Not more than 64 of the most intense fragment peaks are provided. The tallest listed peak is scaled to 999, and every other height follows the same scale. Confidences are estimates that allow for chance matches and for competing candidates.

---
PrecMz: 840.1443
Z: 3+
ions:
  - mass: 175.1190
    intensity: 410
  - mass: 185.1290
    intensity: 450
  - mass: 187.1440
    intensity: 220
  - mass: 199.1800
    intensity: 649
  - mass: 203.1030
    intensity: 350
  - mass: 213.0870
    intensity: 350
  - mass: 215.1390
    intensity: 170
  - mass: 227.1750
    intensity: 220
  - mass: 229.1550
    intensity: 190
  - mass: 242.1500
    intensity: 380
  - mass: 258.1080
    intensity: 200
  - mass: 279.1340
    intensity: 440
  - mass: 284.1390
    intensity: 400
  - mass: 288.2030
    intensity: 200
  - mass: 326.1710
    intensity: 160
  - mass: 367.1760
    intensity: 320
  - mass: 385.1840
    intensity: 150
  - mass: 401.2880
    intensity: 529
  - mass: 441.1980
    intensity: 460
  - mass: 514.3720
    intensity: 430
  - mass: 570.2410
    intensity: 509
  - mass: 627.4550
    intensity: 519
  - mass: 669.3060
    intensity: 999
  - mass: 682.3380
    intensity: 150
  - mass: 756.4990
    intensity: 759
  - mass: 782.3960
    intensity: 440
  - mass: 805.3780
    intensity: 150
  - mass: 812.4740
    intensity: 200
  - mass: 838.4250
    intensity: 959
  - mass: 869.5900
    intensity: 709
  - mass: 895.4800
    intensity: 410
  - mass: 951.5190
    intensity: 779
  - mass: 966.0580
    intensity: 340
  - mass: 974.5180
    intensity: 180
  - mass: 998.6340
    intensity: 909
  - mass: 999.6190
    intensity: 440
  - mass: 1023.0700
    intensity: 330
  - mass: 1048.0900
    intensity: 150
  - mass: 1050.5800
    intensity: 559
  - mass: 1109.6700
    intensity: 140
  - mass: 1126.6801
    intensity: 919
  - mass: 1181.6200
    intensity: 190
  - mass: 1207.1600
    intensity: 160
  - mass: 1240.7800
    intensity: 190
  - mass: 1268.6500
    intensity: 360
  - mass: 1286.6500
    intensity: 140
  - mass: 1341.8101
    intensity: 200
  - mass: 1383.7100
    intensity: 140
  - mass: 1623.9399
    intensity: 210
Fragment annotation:
- y1 +R, 175.1190
- y2 +L, 288.2030
- y3 +L, 401.2880
- y4 +L, 514.3720
- y5 +L, 627.4550
- y6 +E, 756.4990
- y7 +L, 869.5900
- y8 +E, 998.6340
- y9 +Q, 1126.6801
- y13, 1623.9399
- y13²⁺, 812.4740
- b2 +LL, 227.1750
- b8, 895.4800
- y9-NH3, 1109.6700
- b9-H2O, 974.5180
- a2, 199.1800
- int. LPD, 326.1710
- int. PWT-H2O, 367.1760
- int. PWT, 385.1840
- int. PDLD, 441.1980
- int. PDLDE, 570.2410
- int. PDLDEV, 669.3060
Candidates, best first: {"LLPDLDEVPWTLQELELLLLR": "firm, 99%"}
Modified residues: none | Formula: C118H192N26O34 | Explained intensity: 53% | Source protein: Ankyrin repeat- and BTB/POZ domain-containing protein 3 (Abtb3, Q6GQW0) | Taxon: Mus musculus | Neutral mass: 2517.411 Da | Order not fixed by the main ion series: P3-V8, P9-L12

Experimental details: The specimen is from Mus musculus. Sample conditions: material: brain. Digest: trypsin. Spectrometer: Q Exactive.